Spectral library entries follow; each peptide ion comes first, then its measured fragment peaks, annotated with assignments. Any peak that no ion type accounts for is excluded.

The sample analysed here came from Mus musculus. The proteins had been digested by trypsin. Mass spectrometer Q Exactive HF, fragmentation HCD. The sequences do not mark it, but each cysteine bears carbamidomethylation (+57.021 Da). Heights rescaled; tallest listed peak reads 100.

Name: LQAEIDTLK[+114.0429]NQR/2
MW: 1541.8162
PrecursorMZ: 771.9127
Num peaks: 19
101.071 20 immonium Q
102.055 19 immonium E
158.092 9 y1-NH3+
175.118 40 y1+
225.123 41 b2-NH3+
242.149 100 b2+
303.177 80 y2+
313.186 33 b3+
314.170 10 int. AEI
329.144 13 int. QAE
417.219 23 y3+
442.229 18 b4+
659.345 26 y4+
873.477 46 y6+
971.477 10 y7-NH3+
988.503 71 y7+
1101.588 44 y8+
1230.628 33 y9+
1301.666 91 y10+
ID confidence: strong, 90%

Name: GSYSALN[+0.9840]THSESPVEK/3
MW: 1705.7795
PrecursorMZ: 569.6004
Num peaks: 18
102.055 8 immonium E
110.071 28 immonium H
117.066 8 a2+
129.102 63 y1-H2O+
130.086 14 y1-NH3+
136.075 100 immonium Y
145.060 7 b2+
147.113 22 y1+
258.144 10 y2-H2O+
276.155 7 y2+
290.113 7 b3-H2O+
472.275 7 y4+
559.309 5 y5+
564.762 4 y10++
621.302 4 y11++
775.381 13 y7+
912.444 6 y8+
1128.515 7 y10+
ID confidence: strong, 95%